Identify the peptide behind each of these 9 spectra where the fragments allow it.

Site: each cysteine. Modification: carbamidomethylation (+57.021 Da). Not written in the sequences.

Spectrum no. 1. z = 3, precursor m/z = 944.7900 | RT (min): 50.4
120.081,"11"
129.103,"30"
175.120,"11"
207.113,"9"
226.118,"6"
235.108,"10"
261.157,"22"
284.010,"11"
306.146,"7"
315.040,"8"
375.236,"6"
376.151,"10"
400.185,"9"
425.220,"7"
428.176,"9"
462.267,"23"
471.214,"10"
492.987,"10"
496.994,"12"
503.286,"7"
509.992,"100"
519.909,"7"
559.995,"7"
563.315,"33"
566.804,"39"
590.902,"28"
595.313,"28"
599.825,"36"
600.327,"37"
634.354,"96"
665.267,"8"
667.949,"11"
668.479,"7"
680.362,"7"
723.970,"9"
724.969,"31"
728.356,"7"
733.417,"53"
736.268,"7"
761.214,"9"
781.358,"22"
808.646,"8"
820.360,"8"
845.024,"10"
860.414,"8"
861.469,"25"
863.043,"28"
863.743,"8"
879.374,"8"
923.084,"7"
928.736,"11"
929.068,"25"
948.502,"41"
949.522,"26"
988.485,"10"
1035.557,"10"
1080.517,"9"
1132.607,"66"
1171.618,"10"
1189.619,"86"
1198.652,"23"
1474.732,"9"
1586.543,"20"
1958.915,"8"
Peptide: SFAFDNVGYEGGLDGLGPSSQVATSTVR with an M+1 precursor, 0.90
Share of listed intensity explained: 50%
Annotated peaks:
175.120  y1
375.236  y3
462.267  y4
563.315  y5
634.354  y6
733.417  y7
861.469  y8
948.502  y9
1035.557  y10
1132.607  y11
566.804  y11^2
1189.619  y12
595.313  y12^2
680.362  y14^2
1474.732  y15
235.108  b2
306.146  b3
781.358  b7
1171.618  y12-H2O
988.485  y20-H2O^2
665.267  b6-NH3
820.360  b8-H2O
207.113  a2
400.185  internal PSSQ
120.081  imm(F)

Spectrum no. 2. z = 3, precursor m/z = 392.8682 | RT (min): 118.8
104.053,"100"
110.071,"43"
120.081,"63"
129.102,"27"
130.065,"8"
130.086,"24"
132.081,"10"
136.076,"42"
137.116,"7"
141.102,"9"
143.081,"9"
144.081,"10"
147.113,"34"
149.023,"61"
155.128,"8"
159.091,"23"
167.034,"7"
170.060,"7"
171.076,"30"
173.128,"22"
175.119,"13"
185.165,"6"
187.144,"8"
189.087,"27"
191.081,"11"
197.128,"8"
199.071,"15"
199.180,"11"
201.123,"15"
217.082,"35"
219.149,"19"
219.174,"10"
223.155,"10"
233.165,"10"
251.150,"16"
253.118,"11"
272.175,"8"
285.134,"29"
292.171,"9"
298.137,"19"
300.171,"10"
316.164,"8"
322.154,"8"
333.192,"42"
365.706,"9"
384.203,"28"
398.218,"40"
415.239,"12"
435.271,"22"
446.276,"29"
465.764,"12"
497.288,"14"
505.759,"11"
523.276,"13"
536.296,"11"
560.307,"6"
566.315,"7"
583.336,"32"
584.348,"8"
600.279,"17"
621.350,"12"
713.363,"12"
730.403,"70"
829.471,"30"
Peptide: MN(+0.98)TVFHIWK, 0.99
Share of listed intensity explained: 65%
Annotated peaks:
147.113  y1
333.192  y2
446.276  y3
583.336  y4
292.171  y4^2
730.403  y5
365.706  y5^2
829.471  y6
415.239  y6^2
465.764  y7^2
523.276  y8^2
129.102  y1-H2O
130.086  y1-NH3
316.164  y2-NH3
173.128  internal TV-CO
189.087  internal N(+0.98)T-CO
199.071  internal N(+0.98)T-H2O
201.123  internal TV
217.082  internal N(+0.98)T
223.155  internal HI-CO
251.150  internal HI
272.175  internal IW-CO
285.134  internal FH
300.171  internal IW
384.203  internal VFH
398.218  internal FHI
497.288  internal VFHI
104.053  imm(M)
110.071  imm(H)
120.081  imm(F)
159.091  imm(W)

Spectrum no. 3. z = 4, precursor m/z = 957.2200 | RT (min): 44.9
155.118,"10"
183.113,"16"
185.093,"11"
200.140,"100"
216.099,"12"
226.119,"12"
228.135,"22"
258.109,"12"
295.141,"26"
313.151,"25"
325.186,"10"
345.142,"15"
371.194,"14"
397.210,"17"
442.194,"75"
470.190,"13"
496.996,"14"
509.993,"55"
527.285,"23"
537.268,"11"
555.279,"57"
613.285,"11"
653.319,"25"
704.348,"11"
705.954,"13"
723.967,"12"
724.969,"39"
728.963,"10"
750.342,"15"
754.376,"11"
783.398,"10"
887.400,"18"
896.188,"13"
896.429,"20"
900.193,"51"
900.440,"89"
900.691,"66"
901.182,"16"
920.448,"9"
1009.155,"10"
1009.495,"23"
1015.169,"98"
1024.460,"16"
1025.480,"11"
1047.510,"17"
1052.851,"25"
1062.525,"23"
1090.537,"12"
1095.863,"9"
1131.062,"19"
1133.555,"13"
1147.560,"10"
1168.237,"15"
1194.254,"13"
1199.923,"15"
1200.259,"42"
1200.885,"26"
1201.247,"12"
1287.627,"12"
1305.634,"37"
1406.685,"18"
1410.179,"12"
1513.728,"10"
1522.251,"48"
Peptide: NLPSQ(+0.98)ELPQEDSLLHGQFSQAVTPLAHHHTDYSK, 0.75; NLPSQELPQEDSLLHGQFSQAVTPLAHHHTDYSK with an M+1 precursor, 0.05; another sequence or form, 0.20
Annotated peaks (top candidate):
397.210  y3
613.285  y5
750.342  y6
887.400  y7
1024.460  y8
1305.634  y11
653.319  y11^2
1406.685  y12
896.429  y16^2
1062.525  y19^2
1131.062  y20^2
754.376  y20^3
1287.627  y23^2
1522.251  y27^2
1015.169  y27^3
1052.851  y28^3
1095.863  y29^3
1200.259  y32^3
900.440  y32^4
228.135  b2
325.186  b3
783.398  b7
1025.480  y18-NH3^2
1513.728  y27-NH3^2
1009.495  b18-NH3^2
200.140  a2
185.093  internal PS
216.099  internal SQ
226.119  internal PQ
258.109  internal QE
470.190  internal PQED
900.691  y32^4 isotope

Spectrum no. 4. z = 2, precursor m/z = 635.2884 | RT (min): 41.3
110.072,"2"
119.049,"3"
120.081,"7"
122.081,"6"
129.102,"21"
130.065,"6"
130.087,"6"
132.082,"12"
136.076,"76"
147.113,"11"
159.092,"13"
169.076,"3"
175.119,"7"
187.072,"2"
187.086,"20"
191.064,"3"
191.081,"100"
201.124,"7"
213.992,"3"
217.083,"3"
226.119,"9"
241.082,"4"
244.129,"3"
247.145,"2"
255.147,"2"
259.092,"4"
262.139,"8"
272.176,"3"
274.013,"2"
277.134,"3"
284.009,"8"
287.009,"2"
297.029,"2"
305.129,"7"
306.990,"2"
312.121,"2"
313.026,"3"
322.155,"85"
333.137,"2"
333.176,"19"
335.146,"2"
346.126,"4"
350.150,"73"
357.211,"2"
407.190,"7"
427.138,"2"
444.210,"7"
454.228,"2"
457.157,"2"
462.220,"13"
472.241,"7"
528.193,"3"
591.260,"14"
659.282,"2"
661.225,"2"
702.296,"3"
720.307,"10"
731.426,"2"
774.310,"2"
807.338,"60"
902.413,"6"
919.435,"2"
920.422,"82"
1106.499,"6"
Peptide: YWLSQ(+0.98)EEADK, 0.99
Share of listed intensity explained: 67%
Annotated peaks:
147.113  y1
262.139  y2
333.176  y3
462.220  y4
591.260  y5
720.307  y6
807.338  y7
920.422  y8
1106.499  y9
350.150  b2
129.102  y1-H2O
130.087  y1-NH3
244.129  y2-H2O
444.210  y4-H2O
702.296  y6-H2O
902.413  y8-H2O
322.155  a2
187.072  internal AD
201.124  internal LS
217.083  internal SQ(+0.98)
241.082  internal Q(+0.98)E-H2O
259.092  internal Q(+0.98)E
346.126  internal SQ(+0.98)E
136.076  imm(Y)
159.092  imm(W)

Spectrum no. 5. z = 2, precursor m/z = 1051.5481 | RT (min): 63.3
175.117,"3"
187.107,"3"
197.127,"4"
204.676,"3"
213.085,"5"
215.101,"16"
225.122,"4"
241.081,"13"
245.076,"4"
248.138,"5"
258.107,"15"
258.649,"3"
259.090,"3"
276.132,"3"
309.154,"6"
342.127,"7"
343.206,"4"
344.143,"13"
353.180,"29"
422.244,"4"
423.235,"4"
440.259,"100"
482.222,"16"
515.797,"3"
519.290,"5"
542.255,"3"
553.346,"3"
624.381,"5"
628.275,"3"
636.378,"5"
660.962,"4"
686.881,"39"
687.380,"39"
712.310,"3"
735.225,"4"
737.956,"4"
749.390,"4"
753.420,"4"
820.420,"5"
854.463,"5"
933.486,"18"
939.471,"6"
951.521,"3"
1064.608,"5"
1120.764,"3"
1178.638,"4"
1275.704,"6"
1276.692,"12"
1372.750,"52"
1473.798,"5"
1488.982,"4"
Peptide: QLQEETPPGGPLTEALPPAR with an M+1 precursor, 0.90
Share of listed intensity explained: 72%
Annotated peaks:
175.117  y1
343.206  y3
440.259  y4
553.346  y5
624.381  y6
753.420  y7
854.463  y8
1064.608  y10
1178.638  y12
1275.704  y13
1372.750  y14
686.881  y14^2
1473.798  y15
423.235  y4-NH3
225.122  b2-NH3
353.180  b3-NH3
482.222  b4-NH3
712.310  b6-NH3
241.081  internal EE-H2O
258.107  internal QE
259.090  internal EE
309.154  internal PPGG
519.290  internal PPGGPL
687.380  y14^2 isotope

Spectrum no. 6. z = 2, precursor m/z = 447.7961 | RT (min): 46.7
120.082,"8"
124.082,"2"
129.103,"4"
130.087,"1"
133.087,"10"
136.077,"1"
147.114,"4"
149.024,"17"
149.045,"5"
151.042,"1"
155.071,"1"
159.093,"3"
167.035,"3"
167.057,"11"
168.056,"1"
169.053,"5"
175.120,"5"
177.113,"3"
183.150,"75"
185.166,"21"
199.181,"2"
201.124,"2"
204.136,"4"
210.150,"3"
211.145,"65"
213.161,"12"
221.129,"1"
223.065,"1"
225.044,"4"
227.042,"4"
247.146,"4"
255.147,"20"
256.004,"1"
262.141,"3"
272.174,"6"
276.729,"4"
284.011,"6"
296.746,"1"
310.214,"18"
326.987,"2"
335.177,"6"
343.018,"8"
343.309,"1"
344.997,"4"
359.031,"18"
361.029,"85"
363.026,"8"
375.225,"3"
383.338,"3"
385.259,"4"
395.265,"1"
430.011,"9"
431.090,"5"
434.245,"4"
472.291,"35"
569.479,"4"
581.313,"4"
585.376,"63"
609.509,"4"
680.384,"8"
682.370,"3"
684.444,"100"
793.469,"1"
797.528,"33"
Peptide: PLVLSLPR, 0.99
Share of listed intensity explained: 60%
Annotated peaks:
175.120  y1
272.174  y2
385.259  y3
472.291  y4
585.376  y5
684.444  y6
797.528  y7
211.145  b2
310.214  b3
255.147  y2-NH3
183.150  a2
185.166  internal LV-CO
201.124  internal LS
213.161  internal LV

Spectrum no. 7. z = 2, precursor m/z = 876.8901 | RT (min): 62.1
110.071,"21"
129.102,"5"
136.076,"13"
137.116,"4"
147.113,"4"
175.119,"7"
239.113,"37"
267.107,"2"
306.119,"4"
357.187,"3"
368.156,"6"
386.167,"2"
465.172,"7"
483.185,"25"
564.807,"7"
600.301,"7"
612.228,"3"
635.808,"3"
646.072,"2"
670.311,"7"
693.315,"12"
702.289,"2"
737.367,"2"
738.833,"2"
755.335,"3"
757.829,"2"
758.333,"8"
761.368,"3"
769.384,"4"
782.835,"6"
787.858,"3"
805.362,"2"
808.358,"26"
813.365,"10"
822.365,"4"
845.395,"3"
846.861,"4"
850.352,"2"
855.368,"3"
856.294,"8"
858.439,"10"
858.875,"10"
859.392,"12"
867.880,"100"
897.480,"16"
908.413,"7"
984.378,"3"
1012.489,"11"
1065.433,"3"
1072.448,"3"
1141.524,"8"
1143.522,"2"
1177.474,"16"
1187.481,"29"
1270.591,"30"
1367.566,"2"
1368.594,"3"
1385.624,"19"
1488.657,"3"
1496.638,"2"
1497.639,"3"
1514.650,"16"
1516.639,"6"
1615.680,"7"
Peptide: HTEN(+0.98)EEDKVSSSSFR, 0.99
Share of listed intensity explained: 64%
Annotated peaks:
175.119  y1
670.311  y6
769.384  y7
897.480  y8
1012.489  y9
1270.591  y11
635.808  y11^2
1385.624  y12
693.315  y12^2
1514.650  y13
757.829  y13^2
1615.680  y14
808.358  y14^2
239.113  b2
368.156  b3
483.185  b4
612.228  b5
856.294  b7
984.378  b8
1368.594  y12-NH3
1496.638  y13-H2O
1497.639  y13-NH3
465.172  b4-H2O
1065.433  b9-H2O
867.880  parent-H2O^2
110.071  imm(H)

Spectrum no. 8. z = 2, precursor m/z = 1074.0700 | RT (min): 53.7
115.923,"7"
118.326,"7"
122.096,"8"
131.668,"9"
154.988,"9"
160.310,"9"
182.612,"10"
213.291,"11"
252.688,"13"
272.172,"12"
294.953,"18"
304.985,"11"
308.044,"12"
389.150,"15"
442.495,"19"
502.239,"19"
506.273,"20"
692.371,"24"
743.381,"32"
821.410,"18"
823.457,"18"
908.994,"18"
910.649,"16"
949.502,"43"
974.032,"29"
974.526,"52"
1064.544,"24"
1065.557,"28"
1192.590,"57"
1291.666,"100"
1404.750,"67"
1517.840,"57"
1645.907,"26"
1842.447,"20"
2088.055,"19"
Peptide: AEMGIQLIVQDKESVFSPR, 0.99
Share of listed intensity explained: 75%
Annotated peaks:
272.172  y2
506.273  y4
692.371  y6
821.410  y7
949.502  y8
1064.544  y9
1192.590  y10
1291.666  y11
1404.750  y12
1517.840  y13
1645.907  y14
823.457  y14^2
974.032  y17^2
389.150  b4
502.239  b5
743.381  b7
1065.557  parent-NH3^2
974.526  y17^2 isotope

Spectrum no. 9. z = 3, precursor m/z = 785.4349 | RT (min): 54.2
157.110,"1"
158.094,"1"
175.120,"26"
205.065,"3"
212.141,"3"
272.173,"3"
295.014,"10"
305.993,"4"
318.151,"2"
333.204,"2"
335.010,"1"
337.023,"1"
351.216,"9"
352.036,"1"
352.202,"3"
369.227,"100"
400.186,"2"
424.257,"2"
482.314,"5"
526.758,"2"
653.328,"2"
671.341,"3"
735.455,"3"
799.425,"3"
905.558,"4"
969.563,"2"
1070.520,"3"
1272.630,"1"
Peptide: APSSQTVGATTSLALGLGM(+15.99)LLPPR, 0.90
Share of listed intensity explained: 85%
Annotated peaks:
175.120  y1
272.173  y2
369.227  y3
482.314  y4
969.563  y9
671.341  b7
157.110  y1-H2O
158.094  y1-NH3
351.216  y3-H2O
352.202  y3-NH3
735.455  y7-CH4SO
905.558  y9-CH4SO
653.328  b7-H2O
1070.520  b12-H2O
205.065  internal GM(+15.99)
318.151  internal LGM(+15.99)
400.186  internal PSSQ

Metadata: The sample derives from Homo sapiens. Proteolytic enzyme: trypsin. The peptide ions were fragmented by HCD.